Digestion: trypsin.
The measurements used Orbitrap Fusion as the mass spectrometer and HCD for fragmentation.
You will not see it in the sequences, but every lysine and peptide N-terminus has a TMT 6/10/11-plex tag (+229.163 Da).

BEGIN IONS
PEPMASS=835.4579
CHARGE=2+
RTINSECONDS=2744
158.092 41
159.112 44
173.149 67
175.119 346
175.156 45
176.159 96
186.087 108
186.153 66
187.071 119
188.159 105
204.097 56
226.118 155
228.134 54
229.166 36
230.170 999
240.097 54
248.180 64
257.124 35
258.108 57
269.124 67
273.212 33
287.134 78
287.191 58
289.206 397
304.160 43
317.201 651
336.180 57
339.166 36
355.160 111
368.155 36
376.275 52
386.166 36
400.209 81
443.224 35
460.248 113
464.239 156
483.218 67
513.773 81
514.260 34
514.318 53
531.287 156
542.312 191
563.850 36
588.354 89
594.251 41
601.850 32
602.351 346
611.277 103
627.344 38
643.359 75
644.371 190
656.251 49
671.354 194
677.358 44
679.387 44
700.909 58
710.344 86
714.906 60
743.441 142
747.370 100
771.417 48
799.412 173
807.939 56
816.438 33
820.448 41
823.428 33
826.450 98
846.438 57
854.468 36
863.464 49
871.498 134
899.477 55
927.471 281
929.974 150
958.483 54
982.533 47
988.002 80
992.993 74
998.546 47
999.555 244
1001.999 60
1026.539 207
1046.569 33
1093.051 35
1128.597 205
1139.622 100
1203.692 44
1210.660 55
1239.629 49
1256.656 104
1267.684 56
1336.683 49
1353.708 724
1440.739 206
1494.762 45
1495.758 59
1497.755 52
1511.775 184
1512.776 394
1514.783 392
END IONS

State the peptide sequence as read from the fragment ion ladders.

From precursor m/z 835.4579 and charge 2+, the neutral mass comes to 1668.901 Da.

y-ion ladder, read starting at the C-terminus, from H2O plus a proton (19.018):
y1 175.119: +156.101 = R
y2 304.160: +129.041 = E
y ion 460.248: +156.088 = tentatively R, or G + V, order unknown
y ion 531.287: +71.039 = A
y ion 644.371: +113.084 = L/I
y ion 743.441: +99.070 = V
y ion 871.498: +128.057 = Q
y ion 999.555: +128.057 = Q
y ion 1128.597: +129.042 = E
y ion 1256.656: +128.059 = Q
y ion 1353.708: +97.052 = P
MH+ - last y ion: 316.20 = S with the terminal +229.16

Take a proton (1.007) as the start and read the b series from the N-terminus:
b1 317.201: +316.194 = S with the terminal +229.16
b3 542.312: +225.111 = tentatively P + Q, order unknown
b4 671.354: +129.042 = E
b5 799.412: +128.058 = Q
b6 927.471: +128.059 = Q
b7 1026.539: +99.068 = V
b8 1139.622: +113.083 = L/I
b9 1210.660: +71.038 = A
b10 1267.684: +57.024 = G
From the last b ion to the whole peptide (MH+, less water): 384.21 = residues left unassigned

Given the precursor mass, the b ion at 1267.684 and the y ion at 304.160 break bonds that are 99.07 apart: V

The spectrum matches SPQEQQVLAGVER, whose calculated mass is 1668.900 Da. Telling L from I takes more than these masses.

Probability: 99%
Annotated peaks:
y1 +R	175.119
y2 +E	304.160
y4 +GV	460.248
y5 +A	531.287
y6 +L	644.371
y7 +V	743.441
y8 +Q	871.498
y9 +Q	999.555
y10 +E	1128.597
y11 +Q	1256.656
y12 +P	1353.708
y12^2	677.358
b1 +S	317.201
b3 +PQ	542.312
b4 +E	671.354
b5 +Q	799.412
b6 +Q	927.471
b7 +V	1026.539
b8 +L	1139.622
b9 +A	1210.660
b10 +G	1267.684
y1-NH3	158.092
y2-NH3	287.134
y4-NH3	443.224
y5-NH3	514.260
y6-NH3	627.344
y8-NH3	854.468
y9-NH3	982.533
y11-NH3	1239.629
y12-NH3	1336.683
a1	289.206
a3	514.318
a4	643.359
a5	771.417
a6	899.477
a7	998.546
prec-H2O^2	826.450
int(PQ)	226.118
int(QV)	228.134
int(QE-H2O)	240.097
int(QQ)	257.124
int(QE)	258.108
int(PQE)	355.160
int(QEQ-H2O)	368.155
int(QEQ)	386.166
int(PQEQ)	483.218
int(PQEQQ)	611.277
int(PQEQQV)	710.344
tag ion	230.170